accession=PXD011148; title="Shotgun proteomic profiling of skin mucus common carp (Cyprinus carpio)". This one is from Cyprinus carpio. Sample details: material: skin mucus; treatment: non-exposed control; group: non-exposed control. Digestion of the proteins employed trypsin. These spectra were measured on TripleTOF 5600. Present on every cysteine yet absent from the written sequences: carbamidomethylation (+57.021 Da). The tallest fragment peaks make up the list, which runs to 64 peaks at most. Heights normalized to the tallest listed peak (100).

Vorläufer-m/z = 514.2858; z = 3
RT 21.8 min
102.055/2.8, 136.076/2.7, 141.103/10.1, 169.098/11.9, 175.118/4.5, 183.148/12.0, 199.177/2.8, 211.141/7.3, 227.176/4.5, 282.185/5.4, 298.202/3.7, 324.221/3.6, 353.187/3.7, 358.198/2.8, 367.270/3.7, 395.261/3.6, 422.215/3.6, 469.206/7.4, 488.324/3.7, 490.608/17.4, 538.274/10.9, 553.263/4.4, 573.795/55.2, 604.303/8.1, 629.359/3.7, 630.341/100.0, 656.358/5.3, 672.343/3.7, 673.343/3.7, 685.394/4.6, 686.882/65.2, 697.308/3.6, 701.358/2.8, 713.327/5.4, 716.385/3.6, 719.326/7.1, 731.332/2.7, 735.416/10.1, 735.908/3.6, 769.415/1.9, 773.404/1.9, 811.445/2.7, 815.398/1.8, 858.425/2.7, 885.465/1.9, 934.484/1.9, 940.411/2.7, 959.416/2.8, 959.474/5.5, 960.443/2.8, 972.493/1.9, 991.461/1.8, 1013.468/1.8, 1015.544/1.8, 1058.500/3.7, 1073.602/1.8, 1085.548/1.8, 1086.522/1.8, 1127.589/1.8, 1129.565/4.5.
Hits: {"APIIAVTRDEQTAR": "99%"}
Chemical formula: C65H113N21O22
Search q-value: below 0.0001
Neutral mass: 1539.836 Da
Order not fixed by the main ion series: V6-R8, E10-A13
Fragment matches: 102.055 = imm(E); 141.103 = a2; 169.098 = b2; 175.118 = y1; 183.148 = int PI-CO; 211.141 = int PI; 227.176 = int II; 282.185 = b3; 367.270 = a4; 395.261 = b4; 490.608 = y13^3; 538.274 = y9^2; 573.795 = y10^2; 604.303 = y5; 630.341 = y11^2; 686.882 = y12^2; 719.326 = y6; 735.416 = y13^2; 1129.565 = y10-NH3